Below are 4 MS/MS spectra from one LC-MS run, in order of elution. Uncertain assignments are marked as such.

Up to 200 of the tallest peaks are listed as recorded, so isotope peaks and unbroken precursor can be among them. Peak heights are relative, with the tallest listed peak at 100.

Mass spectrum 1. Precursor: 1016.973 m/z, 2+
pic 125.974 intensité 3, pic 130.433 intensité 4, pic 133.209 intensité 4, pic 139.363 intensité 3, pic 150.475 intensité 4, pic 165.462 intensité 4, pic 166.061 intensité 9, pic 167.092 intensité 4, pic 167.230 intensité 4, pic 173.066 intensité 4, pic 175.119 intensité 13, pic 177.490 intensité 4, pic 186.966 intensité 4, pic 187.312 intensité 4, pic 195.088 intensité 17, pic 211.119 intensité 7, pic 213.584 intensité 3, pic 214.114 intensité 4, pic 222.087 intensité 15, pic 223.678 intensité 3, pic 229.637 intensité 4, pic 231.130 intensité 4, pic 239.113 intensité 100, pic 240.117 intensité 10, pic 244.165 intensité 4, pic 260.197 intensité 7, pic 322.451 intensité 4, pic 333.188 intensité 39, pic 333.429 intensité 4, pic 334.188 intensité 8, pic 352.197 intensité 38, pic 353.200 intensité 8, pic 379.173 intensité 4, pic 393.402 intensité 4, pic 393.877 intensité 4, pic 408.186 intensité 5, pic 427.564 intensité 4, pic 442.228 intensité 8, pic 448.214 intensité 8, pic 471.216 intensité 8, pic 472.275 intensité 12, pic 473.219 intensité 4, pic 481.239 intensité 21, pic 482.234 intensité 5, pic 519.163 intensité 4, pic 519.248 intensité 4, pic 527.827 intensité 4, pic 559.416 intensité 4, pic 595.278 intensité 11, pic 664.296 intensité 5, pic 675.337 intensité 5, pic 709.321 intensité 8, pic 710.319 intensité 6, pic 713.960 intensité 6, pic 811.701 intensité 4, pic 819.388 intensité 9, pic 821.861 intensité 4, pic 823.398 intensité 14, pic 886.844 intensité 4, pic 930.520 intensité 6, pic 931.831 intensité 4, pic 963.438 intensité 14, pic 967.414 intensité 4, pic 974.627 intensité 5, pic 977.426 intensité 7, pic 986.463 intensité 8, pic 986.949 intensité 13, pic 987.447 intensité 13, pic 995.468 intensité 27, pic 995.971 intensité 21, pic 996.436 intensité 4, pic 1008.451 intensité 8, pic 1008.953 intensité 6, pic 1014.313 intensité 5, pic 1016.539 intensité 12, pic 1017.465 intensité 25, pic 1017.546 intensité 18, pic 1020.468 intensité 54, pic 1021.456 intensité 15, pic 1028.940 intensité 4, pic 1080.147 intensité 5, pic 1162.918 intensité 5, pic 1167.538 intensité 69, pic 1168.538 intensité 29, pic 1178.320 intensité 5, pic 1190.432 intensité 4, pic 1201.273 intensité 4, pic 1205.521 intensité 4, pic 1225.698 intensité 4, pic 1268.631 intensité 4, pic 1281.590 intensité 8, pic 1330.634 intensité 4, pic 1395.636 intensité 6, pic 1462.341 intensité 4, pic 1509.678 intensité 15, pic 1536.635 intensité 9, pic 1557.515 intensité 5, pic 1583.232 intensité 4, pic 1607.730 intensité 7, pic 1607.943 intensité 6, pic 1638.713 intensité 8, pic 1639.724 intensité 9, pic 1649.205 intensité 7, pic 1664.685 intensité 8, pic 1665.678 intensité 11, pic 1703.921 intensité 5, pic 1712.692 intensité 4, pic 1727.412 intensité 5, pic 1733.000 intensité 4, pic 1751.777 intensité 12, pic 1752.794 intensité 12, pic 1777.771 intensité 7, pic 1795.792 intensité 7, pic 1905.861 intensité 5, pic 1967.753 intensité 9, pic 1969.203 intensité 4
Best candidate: THLENNR(cit)FGGSGSQVDSAR
Est. probability: 0.75
Alternatives: THLENN(deam)RFGGSGSQVDSAR (0.15)
Protein's organism: Homo sapiens
Labelled peaks for the leading candidate:
239.113: b2+
1167.538: y12+
1020.468: y11+
333.188: y3+
352.197: b3+
1168.538: y12+ M+1
995.468: b8-H2O+
481.239: b4+
963.438: y10+
175.119: y1+
595.278: b5+
240.117: b2+ M+1
819.388: y8+
471.216: internal LENN
448.214: y4+
709.321: b6+
353.200: b3+ M+1
1008.451: parent-NH3++
334.188: y3+ M+1
211.119: a2+
710.319: b6+ M+1
1008.953: parent-NH3++ M+1
675.337: y6+
473.219: y10-H2O++

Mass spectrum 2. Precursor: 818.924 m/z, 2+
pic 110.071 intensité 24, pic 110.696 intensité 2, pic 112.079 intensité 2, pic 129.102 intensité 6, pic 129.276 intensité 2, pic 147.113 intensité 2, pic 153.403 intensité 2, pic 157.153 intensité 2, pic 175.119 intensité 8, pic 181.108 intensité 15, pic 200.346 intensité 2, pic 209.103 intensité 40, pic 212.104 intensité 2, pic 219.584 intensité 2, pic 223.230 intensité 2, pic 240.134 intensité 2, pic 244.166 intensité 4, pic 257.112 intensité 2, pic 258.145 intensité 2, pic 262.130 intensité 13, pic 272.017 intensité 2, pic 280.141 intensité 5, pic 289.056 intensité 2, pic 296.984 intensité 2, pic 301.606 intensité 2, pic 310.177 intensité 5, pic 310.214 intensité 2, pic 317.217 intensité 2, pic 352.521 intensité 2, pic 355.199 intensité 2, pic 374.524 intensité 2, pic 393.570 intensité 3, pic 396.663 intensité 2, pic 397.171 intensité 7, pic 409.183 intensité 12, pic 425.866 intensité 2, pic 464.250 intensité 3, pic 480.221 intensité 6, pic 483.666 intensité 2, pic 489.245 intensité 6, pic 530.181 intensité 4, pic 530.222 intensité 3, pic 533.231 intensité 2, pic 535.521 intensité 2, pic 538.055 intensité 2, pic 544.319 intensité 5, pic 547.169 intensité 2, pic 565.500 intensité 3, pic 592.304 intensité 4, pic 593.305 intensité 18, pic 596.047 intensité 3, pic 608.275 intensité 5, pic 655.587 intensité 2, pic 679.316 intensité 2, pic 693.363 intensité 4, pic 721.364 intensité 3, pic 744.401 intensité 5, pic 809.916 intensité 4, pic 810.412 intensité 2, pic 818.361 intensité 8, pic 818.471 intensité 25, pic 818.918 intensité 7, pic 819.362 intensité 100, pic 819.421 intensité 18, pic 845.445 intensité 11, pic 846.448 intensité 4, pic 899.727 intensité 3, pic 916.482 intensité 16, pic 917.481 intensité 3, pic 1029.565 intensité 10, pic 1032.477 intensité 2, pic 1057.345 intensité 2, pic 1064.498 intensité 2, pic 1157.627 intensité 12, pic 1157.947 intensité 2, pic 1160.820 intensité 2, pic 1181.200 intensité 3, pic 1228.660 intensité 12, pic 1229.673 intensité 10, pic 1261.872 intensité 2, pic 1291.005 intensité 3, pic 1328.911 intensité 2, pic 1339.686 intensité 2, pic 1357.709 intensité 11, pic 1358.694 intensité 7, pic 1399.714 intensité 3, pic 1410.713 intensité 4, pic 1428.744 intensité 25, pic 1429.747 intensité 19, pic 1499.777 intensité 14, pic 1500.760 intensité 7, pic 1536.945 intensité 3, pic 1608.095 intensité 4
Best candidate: HAAEAQLATAEQQLR
Est. probability: 0.99
Bond coverage: 11 of 14
Protein's organism: Homo sapiens
Labelled peaks:
209.103: b2+
1428.744: y13+
110.071: imm. H
1429.747: y13+ M+1
916.482: y8+
181.108: a2+
1499.777: y14+
262.130: b3-H2O+
409.183: b4+
1157.627: y10+
1228.660: y11+
845.445: y7+
1357.709: y12+
1029.565: y9+
1229.673: y11+ M+1
175.119: y1+
818.918: parent++
480.221: b5+
280.141: b3+
544.319: y4+
744.401: y6+
608.275: b6+
693.363: a7+
846.448: y7+ M+1
809.916: parent-H2O++
917.481: y8+ M+1
721.364: b7+
1339.686: y12-H2O+
810.412: parent-H2O++ M+1

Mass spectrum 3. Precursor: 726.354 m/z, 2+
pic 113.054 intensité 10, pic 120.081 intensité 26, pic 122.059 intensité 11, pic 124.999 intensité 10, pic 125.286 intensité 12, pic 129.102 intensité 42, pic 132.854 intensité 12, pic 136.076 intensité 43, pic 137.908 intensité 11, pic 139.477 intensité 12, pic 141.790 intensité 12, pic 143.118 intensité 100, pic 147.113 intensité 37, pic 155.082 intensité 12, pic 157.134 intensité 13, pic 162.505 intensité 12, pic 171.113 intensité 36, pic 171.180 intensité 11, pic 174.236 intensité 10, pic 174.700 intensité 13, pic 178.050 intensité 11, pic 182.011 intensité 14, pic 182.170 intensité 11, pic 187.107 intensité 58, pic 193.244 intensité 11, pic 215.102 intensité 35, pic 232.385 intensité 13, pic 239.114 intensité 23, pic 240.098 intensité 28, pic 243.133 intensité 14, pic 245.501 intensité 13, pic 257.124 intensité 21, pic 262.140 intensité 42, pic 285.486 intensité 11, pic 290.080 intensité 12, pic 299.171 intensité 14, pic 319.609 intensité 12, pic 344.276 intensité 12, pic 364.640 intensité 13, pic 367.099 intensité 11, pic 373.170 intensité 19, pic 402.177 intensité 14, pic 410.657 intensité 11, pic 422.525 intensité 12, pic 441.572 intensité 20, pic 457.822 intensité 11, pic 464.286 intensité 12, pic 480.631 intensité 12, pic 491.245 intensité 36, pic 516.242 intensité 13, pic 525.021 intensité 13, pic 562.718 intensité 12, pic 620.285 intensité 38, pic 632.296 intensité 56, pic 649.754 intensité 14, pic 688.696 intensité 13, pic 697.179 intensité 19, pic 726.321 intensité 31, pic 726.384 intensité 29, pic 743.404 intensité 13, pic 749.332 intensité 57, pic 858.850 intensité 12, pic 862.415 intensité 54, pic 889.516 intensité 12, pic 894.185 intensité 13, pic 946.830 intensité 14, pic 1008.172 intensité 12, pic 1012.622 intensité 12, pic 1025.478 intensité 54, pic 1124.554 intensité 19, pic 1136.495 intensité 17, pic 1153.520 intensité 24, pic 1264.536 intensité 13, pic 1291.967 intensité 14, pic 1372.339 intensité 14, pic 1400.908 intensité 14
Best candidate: AVQQYLEETQN(deam)K
Est. probability: 0.99
Bond coverage: 9 of 11
Protein's organism: Homo sapiens
Labelled peaks:
143.118: a2+
749.332: y6+
632.296: y10-H2O++
1025.478: y8+
862.415: y7+
136.076: imm. Y
262.140: y2+
129.102: y1-H2O+
620.285: y5+
147.113: y1+
171.113: b2+
491.245: y4+
257.124: internal QQ
373.170: y3-NH3+
299.171: b3+
243.133: internal LE

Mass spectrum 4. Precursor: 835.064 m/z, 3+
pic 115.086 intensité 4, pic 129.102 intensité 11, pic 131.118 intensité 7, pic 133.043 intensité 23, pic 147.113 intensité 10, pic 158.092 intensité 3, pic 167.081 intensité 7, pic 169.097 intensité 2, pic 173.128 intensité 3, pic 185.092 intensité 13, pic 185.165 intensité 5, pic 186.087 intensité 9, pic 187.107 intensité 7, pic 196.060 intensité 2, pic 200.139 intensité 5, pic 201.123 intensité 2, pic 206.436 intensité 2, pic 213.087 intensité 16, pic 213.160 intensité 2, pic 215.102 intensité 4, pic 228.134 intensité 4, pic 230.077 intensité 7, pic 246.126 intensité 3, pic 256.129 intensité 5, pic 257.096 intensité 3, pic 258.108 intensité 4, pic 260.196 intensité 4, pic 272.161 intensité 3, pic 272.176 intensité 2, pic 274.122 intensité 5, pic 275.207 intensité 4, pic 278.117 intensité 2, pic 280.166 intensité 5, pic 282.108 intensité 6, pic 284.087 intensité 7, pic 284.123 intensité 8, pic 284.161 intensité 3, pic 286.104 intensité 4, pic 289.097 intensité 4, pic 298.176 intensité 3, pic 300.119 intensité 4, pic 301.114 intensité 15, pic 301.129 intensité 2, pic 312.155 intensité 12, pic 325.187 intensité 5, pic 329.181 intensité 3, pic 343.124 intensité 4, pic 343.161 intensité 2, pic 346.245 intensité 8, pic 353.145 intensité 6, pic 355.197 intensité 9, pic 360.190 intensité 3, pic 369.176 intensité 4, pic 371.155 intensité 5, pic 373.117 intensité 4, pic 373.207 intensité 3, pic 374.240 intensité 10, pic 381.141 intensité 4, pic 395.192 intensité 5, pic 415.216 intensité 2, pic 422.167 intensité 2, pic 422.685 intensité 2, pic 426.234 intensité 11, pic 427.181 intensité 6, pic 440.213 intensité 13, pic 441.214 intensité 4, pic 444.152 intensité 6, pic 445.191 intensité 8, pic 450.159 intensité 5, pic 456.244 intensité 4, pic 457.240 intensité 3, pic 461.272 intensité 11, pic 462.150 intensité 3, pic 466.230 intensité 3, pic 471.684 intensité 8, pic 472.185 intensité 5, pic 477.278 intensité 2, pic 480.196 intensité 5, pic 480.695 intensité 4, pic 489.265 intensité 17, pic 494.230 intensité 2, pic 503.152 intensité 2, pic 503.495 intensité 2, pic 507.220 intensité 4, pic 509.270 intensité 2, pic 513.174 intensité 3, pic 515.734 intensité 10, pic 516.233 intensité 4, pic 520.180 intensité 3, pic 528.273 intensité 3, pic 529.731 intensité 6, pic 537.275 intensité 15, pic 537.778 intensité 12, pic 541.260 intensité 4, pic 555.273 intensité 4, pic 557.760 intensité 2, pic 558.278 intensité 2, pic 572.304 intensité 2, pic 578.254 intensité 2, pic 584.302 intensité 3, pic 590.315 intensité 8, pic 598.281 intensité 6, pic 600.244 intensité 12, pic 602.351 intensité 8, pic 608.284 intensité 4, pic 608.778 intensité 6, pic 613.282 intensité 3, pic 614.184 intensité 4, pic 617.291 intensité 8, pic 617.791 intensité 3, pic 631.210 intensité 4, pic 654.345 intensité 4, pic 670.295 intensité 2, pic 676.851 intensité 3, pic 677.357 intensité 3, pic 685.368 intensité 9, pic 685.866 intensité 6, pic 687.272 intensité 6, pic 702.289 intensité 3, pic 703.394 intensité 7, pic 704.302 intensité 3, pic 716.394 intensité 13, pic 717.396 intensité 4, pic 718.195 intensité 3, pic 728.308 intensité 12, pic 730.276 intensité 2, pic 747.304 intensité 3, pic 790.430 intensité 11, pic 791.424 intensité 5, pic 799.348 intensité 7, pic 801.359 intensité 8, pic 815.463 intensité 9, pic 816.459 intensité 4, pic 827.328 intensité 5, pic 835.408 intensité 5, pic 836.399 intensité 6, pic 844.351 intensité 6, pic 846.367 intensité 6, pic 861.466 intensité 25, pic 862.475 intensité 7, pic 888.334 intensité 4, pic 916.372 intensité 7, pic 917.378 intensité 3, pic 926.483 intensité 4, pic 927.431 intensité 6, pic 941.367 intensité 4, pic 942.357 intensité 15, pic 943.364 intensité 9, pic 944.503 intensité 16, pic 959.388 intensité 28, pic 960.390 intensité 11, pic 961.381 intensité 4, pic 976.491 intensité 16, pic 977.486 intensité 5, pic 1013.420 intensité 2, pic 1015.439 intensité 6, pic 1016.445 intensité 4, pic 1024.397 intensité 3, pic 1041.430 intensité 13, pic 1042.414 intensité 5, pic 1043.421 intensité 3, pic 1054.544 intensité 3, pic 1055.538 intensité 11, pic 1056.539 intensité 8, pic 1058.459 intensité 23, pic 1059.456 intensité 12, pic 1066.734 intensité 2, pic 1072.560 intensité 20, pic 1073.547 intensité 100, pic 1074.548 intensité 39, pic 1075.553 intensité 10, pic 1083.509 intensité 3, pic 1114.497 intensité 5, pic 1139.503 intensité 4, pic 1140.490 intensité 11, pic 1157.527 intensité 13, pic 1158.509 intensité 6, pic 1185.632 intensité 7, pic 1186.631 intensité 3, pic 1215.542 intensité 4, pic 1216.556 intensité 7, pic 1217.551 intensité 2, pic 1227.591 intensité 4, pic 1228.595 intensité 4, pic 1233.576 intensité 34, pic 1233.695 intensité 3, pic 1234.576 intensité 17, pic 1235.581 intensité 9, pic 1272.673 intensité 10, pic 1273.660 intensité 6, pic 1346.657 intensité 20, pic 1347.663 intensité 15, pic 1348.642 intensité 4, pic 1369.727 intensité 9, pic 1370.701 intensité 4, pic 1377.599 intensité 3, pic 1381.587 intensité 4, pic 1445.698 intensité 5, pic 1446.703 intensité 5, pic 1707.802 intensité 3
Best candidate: DPVQ(deam)C(cam)SRDVVIC(cam)PDASLEDAKK
Est. probability: 0.95
Bond coverage: 17 of 21
Protein's organism: Homo sapiens
Labelled peaks:
1073.547: y10+
1074.548: y10+ M+1
1233.576: y11+
959.388: b8+
861.466: y8+
133.043: imm. C(cam)
1058.459: b9+
1346.657: y12+
1234.576: y11+ M+1
976.491: y9+
213.087: b2+
1347.663: y12+ M+1
942.357: b8-NH3+
537.275: y10++
1157.527: b10+
1041.430: b9-NH3+
185.092: a2+
312.155: b3+
537.778: y10++ M+1
1059.456: b9+ M+1
790.430: y7+
129.102: y1-H2O+
461.272: y4+
1055.538: y10-H2O+
960.390: b8+ M+1
1140.490: b10-NH3+
1075.553: y10+ M+2
147.113: y1+
943.364: b8-NH3+ M+1
1235.581: y11+ M+2
617.291: y11++
590.315: y5+
284.123: internal PDA
471.684: b8-NH3++
445.191: internal SLED
346.245: y3+
1056.539: y10-H2O+ M+1
862.475: y8+ M+1
1216.556: y11-NH3+
187.107: internal DV-CO
703.394: y6+
529.731: b9++
844.351: b7+
608.778: y11-NH3++
444.152: internal C(cam)PDA
480.196: b8++
274.122: internal IC(cam)
827.328: b7-NH3+
371.155: internal PDAS
185.165: internal VI-CO
200.139: internal AK
977.486: y9+ M+1
472.185: b8-NH3++ M+1
480.695: b8++ M+1
373.117: internal C(cam)PD
941.367: b8-H2O+
608.284: y11-H2O++
215.102: internal DV
275.207: y2+
1139.503: b10-H2O+
272.161: internal ASL
284.161: a3+
528.273: y10-H2O++
246.126: internal IC(cam)-CO
617.791: y11++ M+1
173.128: internal SL-CO
613.282: internal PDASLE
422.685: b7++
213.160: internal VI
1217.551: y11-NH3+ M+1
201.123: internal SL
572.304: y5-H2O+

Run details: The sample is from Homo sapiens. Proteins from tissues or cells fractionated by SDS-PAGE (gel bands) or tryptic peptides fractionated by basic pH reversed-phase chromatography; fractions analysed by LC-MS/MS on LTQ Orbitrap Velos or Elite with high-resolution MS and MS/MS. The proteins underwent trypsin digestion. Spectra were acquired by HCD fragmentation.